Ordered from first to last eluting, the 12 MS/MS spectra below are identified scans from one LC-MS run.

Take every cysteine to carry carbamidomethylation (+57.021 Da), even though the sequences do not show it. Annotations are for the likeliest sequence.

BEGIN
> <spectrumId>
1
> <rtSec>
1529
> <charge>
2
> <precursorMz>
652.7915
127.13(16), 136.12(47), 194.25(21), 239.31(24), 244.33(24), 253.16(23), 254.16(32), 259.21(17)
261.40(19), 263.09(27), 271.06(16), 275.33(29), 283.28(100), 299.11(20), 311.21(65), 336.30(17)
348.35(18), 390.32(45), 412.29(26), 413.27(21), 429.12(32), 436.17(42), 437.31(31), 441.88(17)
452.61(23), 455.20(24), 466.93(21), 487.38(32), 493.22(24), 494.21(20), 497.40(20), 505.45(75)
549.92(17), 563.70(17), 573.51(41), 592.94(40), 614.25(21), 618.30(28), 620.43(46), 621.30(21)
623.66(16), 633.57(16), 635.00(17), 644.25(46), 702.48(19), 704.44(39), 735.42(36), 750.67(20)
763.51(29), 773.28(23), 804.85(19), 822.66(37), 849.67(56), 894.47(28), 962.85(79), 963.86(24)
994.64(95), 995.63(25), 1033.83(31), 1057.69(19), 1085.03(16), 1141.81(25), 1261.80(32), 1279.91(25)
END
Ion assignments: y3 +SKR = 390.32, y4 +D = 505.45, y5 +D = 620.43, y6 +D = 735.42, y7 +S = 822.66, y9 +TA = 994.64, b2 +YF = 311.21, b3 +T = 412.29, y4-H2O = 487.38, a2 = 283.28, precursor-H2O++ = 644.25, y5 isotope = 621.30, y9 isotope = 995.63
Best hit: YFTASDDDSKR (99%)
PTMs: none
Chemical formula: C55H81N15O22
Monoisotopic mass: 1303.5681 Da
Error: +0.3 ppm
Bonds covered: 7 of 10
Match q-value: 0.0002
From protein: Uncharacterized protein (DR_2563, Q9RRC9)

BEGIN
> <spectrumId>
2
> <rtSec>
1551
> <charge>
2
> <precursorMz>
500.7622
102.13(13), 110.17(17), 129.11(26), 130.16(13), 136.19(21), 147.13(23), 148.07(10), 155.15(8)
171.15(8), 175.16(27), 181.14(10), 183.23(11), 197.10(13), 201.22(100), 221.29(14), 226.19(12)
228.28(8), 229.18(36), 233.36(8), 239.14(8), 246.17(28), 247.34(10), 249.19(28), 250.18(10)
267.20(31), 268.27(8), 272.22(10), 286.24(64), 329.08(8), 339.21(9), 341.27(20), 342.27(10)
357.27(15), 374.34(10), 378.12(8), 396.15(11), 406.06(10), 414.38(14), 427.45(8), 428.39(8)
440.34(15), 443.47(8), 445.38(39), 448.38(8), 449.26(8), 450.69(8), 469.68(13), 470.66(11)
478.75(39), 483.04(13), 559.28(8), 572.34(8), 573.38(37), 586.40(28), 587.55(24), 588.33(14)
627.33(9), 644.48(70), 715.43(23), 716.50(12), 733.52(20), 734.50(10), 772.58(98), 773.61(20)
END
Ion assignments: y1 +R = 175.16, y2 +A = 246.17, y3 +Q = 374.34, y4 +A = 445.38, y5 +Q = 573.38, y6 +A = 644.48, y7 +A = 715.43, y8 +G = 772.58, y9++ +L = 443.47, b2 +DL = 229.18, b3 +G = 286.24, b4 +A = 357.27, b7 +AQA = 627.33, y2-H2O = 228.28, y4-H2O = 427.45, b4-H2O = 339.21, a2 = 201.22, y7 isotope = 716.50, y8 isotope = 773.61
Best hit: DLGAAQAQAR (99%)
PTMs: none
Chemical formula: C40H69N15O15
Monoisotopic mass: 999.5098 Da
Error: +0.1 ppm
Bonds covered: 9 of 9
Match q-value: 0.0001
From protein: Glutamate--tRNA ligase (gltX, Q9RX30)

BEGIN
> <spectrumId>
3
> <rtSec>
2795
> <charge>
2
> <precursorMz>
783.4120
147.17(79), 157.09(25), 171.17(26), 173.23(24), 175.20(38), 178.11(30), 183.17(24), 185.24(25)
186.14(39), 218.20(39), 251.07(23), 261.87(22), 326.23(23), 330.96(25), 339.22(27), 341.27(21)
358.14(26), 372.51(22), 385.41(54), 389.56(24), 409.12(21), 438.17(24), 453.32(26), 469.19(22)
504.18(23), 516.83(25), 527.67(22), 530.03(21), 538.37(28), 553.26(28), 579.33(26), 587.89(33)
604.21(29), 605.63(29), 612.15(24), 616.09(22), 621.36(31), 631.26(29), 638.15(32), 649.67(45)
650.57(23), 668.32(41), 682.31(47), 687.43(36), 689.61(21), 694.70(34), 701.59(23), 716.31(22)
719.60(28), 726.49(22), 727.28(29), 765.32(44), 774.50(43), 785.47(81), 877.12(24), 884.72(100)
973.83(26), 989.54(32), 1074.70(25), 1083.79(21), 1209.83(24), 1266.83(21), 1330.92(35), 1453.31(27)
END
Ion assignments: y1 +K = 147.17, y2 +A = 218.20, y7 = 785.47, y8 +V = 884.72, y11 +PDI = 1209.83, y11++ = 605.63, y12 +G = 1266.83, b2 +LA = 185.24, b7 = 682.31, b4-H2O = 339.22, a2 = 157.09, precursor-H2O++ = 774.50
Best hit: LADGPDIVHTETVAK (99%)
PTMs: none
Chemical formula: C68H112N18O24
Monoisotopic mass: 1564.8097 Da
Error: -0.2 ppm
Bonds covered: 7 of 14
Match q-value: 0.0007
From protein: Acyl-CoA dehydrogenase, putative (DR_A0196, Q9RYW0)

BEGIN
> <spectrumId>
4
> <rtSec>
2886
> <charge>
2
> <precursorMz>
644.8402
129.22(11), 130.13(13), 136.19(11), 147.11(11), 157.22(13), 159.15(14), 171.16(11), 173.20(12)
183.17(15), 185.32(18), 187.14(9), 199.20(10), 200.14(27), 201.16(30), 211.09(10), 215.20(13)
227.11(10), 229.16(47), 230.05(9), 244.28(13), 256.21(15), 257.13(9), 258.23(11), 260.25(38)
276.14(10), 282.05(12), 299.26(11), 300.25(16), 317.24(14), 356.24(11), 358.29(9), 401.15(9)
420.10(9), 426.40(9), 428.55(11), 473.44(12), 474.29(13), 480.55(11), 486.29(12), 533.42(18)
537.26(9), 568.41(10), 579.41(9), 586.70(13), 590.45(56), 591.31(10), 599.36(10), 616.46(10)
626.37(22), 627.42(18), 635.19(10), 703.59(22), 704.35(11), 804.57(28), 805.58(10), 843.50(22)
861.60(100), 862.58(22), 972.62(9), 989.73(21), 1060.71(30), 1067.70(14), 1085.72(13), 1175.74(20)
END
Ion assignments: y1 +K = 147.11, y2 +I = 260.25, y5 +GTD = 533.42, y6 +G = 590.45, y7 +I = 703.59, y8 +T = 804.57, y9 +G = 861.60, y10 +Q = 989.73, y11 +A = 1060.71, y12 +D = 1175.74, b2 +LD = 229.16, b3 +A = 300.25, y1-H2O = 129.22, y3-NH3 = 358.29, y10-NH3 = 972.62, b6-H2O = 568.41, a2 = 201.16, y6 isotope = 591.31, y8 isotope = 805.58, y9 isotope = 862.58
Best hit: LDAQGTIGGTDIK (99%)
PTMs: none
Chemical formula: C54H93N15O21
Monoisotopic mass: 1287.6670 Da
Error: -0.9 ppm
Bonds covered: 10 of 12
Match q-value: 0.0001
From protein: Aconitate hydratase A (acn, Q9RTN7)

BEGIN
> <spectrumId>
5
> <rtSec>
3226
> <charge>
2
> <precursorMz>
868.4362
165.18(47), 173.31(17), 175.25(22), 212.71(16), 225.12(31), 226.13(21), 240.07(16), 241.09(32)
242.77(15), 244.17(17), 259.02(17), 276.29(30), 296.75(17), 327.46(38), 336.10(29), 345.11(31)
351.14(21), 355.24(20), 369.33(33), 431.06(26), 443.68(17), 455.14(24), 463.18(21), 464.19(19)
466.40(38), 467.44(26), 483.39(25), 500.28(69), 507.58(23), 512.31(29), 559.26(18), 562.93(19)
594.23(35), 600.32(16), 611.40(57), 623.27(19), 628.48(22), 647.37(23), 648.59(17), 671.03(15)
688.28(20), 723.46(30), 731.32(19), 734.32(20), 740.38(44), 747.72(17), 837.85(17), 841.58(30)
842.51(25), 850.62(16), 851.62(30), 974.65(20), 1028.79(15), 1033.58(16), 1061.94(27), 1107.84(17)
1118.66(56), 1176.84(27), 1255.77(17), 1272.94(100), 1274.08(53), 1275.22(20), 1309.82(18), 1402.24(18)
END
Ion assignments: y1 +R = 175.25, y5 = 559.26, y10 = 974.65, y11 +S = 1061.94, y12 +G = 1118.66, y14 +PG = 1272.94, b3 +STM[Oxidation] = 336.10, y14-NH3 = 1255.77, b6-H2O = 600.32, a7 = 647.37, a8 = 734.32, y14 isotope = 1274.08
Best hit: STM[Oxidation]QPGGSGGTISVTLAR (90%)
PTMs: oxidation on M3
Chemical formula: C70H122N22O27S
Monoisotopic mass: 1734.8570 Da
Error: +0.5 ppm
Bonds covered: 7 of 17
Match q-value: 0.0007
From protein: Carbohydrate kinase, PfkB family (DR_1525, Q9RU69)

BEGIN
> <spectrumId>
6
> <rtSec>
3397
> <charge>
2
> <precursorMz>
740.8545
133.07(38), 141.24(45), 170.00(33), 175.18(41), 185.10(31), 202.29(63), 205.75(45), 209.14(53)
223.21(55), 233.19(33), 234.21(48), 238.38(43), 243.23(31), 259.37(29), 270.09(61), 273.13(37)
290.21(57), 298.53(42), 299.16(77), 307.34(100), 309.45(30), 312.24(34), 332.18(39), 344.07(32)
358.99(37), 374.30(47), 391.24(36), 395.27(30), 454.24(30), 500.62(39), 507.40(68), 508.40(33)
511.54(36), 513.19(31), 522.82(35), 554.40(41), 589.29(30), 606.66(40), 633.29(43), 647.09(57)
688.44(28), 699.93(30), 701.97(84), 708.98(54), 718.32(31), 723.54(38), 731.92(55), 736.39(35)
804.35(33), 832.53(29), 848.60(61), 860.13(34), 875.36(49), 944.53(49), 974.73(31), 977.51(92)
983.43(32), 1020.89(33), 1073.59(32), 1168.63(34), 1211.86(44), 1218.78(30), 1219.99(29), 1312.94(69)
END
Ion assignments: y2 +CK = 307.34, y4 +SL = 507.40, y7 +ELV = 848.60, y8 +E = 977.51, y10 +SM[Oxidation] = 1211.86, y11 +T = 1312.94, b3 +PAT = 270.09, b6 +SM[Oxidation]E = 633.29, b8 +EL = 875.36, b9 +V = 974.73, y5-NH3 = 589.29, a2 = 141.24, y10++ or y5 = 606.66, precursor-H2O++ = 731.92
Best hit: PATSM[Oxidation]EELVSLCK (99%)
PTMs: oxidation on M5
Chemical formula: C61H105N15O23S2
Monoisotopic mass: 1479.6949 Da
Error: -0.3 ppm
Bonds covered: 7 of 12
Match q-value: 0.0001
From protein: Glycine--tRNA ligase (glyQS, Q9RSR5)

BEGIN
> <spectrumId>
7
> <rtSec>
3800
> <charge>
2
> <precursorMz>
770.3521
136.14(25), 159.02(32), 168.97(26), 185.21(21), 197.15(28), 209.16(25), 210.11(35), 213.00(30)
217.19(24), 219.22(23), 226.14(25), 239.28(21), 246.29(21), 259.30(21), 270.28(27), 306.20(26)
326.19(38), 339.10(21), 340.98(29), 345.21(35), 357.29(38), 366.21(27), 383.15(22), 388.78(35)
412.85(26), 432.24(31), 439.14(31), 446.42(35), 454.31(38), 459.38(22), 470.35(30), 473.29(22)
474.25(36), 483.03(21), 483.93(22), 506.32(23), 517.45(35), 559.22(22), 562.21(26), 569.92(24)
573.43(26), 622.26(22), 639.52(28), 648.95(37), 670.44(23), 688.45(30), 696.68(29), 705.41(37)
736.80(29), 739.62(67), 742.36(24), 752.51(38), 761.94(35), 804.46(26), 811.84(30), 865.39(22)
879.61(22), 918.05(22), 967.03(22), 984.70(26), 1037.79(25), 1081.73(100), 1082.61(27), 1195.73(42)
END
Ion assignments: y8 = 984.70, y9 +P = 1081.73, y10++ +G = 569.92, y11 +G = 1195.73, y12++ +T = 648.95, b3 +WGT = 345.21, b5 +GG = 459.38, b2-H2O = 226.14, immonium Y = 136.14, y9 isotope = 1082.61
Best hit: WGTGGPGYQFANER (90%)
PTMs: none
Chemical formula: C69H94N20O21
Monoisotopic mass: 1538.6902 Da
Error: -0.4 ppm
Bonds covered: 5 of 13
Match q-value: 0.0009
From protein: Peptidyl-prolyl cis-trans isomerase, cyclophilin-type (DR_1893, Q9RT72)

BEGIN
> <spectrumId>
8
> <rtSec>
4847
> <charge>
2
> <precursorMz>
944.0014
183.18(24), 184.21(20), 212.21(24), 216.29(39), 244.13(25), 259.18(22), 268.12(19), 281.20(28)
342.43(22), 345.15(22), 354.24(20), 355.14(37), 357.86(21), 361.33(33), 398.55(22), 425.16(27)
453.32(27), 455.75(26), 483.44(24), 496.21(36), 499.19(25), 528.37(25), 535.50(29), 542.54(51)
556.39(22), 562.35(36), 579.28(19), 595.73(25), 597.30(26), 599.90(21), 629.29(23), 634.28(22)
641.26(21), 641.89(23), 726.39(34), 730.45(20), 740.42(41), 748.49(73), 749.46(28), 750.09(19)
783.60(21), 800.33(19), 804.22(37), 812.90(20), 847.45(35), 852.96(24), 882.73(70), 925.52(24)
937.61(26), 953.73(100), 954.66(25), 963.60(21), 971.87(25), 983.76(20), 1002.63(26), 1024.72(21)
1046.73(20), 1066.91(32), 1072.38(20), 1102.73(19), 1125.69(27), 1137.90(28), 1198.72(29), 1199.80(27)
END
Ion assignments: y6 = 542.54, y10 = 882.73, y11 +A = 953.73, y12 +L = 1066.91, y13 +A = 1137.90, b2 +NT = 216.29, b3-H2O = 361.33, y11 isotope = 954.66
Best hit: NTYQGDAALAGVALAGPAVK (90%)
PTMs: none
Chemical formula: C83H135N23O27
Monoisotopic mass: 1885.9898 Da
Error: -0.8 ppm
Bonds covered: 6 of 19
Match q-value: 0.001
From protein: PsbP C-terminal domain-containing protein (DR_2146, Q9RSH8)

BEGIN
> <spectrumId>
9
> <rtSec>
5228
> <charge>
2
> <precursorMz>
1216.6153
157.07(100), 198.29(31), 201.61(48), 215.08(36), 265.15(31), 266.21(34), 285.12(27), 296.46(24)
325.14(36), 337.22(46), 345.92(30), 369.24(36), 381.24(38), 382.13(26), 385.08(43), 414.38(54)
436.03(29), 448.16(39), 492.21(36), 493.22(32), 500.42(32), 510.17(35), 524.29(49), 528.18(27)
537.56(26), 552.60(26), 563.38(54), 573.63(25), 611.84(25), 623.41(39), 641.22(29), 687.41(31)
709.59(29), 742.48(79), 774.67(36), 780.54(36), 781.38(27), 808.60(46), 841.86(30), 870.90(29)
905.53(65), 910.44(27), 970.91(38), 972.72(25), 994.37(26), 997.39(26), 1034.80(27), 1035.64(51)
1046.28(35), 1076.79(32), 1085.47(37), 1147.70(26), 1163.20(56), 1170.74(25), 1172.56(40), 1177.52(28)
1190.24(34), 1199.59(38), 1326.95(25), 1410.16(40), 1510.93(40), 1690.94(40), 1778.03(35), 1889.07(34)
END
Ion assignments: y3 +SM[Oxidation]K = 381.24, y7 = 808.60, y8 +P = 905.53, y10 +LE = 1147.70, y15 = 1690.94, b8 = 641.22, b9 +T = 742.48, b11 +TE = 972.72, b12 +L = 1085.47, b8-H2O = 623.41, a13 = 1170.74
Best hit: AAIEAAGGTTELISLEPGEIQSM[Oxidation]K (90%)
PTMs: oxidation on M23
Chemical formula: C103H174N26O39S
Monoisotopic mass: 2431.2152 Da
Error: +0.3 ppm
Bonds covered: 8 of 23
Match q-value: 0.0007
From protein: Protease I (DR_1199, Q9RV31)

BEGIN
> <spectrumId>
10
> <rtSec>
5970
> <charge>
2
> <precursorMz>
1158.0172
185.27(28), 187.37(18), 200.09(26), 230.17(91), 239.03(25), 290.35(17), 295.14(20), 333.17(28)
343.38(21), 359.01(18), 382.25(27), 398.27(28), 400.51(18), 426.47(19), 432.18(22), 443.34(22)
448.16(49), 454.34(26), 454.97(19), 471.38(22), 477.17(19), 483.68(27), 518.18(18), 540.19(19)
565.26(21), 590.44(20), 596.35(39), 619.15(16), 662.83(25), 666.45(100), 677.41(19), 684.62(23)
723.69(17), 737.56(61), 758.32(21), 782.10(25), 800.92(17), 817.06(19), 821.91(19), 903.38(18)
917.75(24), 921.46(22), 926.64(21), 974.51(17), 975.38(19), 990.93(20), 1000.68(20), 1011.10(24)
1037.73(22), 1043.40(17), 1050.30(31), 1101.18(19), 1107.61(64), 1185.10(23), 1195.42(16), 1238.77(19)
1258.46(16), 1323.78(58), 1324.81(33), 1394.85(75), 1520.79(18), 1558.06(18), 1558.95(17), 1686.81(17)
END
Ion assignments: y3 +EGK = 333.17, y4 +D = 448.16, y6 +AF = 666.45, y7 +A = 737.56, y11 = 1107.61, y12++ +E = 619.15, y13 +S = 1323.78, y14 +A = 1394.85, y15 +Y = 1558.06, y16 +E = 1686.81, b2 +DN = 230.17, b3 +L = 343.38, b4 +G = 400.51, b5 +A = 471.38, b8 +GTE = 758.32, b4-H2O = 382.25, b5-NH3 = 454.34, b9-H2O = 903.38, b10-H2O = 974.51, b10-NH3 = 975.38, a5 = 443.34, b9 or y9 = 921.46, y13 isotope = 1324.81, y15 isotope = 1558.95
Best hit: DNLGAGTEYASEADALAAFDEGK (99%)
PTMs: none
Chemical formula: C98H147N25O40
Monoisotopic mass: 2314.0237 Da
Error: -1.7 ppm
Bonds covered: 14 of 22
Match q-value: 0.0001
From protein: DNA-directed RNA polymerase subunit beta' (rpoC, Q9RVW0)

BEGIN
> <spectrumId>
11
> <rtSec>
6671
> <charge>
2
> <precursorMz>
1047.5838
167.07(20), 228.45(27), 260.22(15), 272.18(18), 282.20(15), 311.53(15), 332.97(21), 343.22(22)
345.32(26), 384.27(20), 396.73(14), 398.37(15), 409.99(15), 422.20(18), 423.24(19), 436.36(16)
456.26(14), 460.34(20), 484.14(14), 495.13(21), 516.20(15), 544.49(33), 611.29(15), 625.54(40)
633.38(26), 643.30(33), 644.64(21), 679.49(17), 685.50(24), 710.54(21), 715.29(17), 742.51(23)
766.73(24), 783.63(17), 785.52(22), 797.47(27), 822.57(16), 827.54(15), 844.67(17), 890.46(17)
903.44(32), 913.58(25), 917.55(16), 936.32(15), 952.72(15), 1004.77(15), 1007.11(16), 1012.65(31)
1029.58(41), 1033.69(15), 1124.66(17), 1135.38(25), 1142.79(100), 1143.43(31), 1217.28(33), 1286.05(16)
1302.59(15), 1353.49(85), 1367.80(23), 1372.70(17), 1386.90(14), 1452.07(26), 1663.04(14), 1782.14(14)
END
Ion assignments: y4 = 422.20, y12 = 1142.79, y15 +VPI = 1452.07, b7 = 544.49, b8 +V = 643.30, b9 +V = 742.51, b11 +PI = 952.72, y12-H2O = 1124.66, b8-H2O = 625.54
Best hit: AAGGSVTVVPIPPADVVAAFAGK (90%)
PTMs: none
Chemical formula: C96H156N24O28
Monoisotopic mass: 2093.1521 Da
Error: +0.5 ppm
Bonds covered: 5 of 22
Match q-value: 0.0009
From protein: ABC transporter, periplasmic substrate-binding protein, putative (DR_1277, Q9RUV4)

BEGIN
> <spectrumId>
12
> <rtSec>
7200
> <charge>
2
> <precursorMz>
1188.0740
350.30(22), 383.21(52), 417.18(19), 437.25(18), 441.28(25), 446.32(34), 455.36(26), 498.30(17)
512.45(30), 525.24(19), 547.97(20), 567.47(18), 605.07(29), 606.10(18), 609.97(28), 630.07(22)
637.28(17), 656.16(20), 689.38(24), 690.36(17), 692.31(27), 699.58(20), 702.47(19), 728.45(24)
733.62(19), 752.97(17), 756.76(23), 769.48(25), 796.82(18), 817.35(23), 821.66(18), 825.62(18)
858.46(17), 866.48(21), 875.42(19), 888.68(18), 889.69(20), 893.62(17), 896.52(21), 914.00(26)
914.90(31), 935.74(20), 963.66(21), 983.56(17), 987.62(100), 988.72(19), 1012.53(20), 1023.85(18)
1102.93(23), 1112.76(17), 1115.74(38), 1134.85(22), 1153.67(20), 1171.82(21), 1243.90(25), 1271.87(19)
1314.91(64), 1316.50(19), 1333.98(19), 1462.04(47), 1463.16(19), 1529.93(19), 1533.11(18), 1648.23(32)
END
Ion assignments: y4 = 446.32, y7 +EIE = 817.35, y8 +A = 888.68, y9 +V = 987.62, y10 +Q = 1115.74, y11 +Q = 1243.90, y12 +A = 1314.91, y13 +F = 1462.04, y14 +A = 1533.11, y15 +D = 1648.23, b7 = 728.45, b8-H2O = 825.62, b9-H2O = 896.52, y9 isotope = 988.72, y13 isotope = 1463.16
Best hit: SEADPLDDAFAQQVAEIEAVTR (90%)
PTMs: none
Chemical formula: C101H159N27O39
Monoisotopic mass: 2374.1288 Da
Error: +1.9 ppm
Bonds covered: 10 of 21
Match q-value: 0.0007
From protein: Adenylosuccinate lyase (purB, Q9RSE6)

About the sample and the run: Proteins were subjected to digestion with trypsin. The technique used to fragment the peptides was HCD. MS2 resolution: low (0.5 m/z tolerance).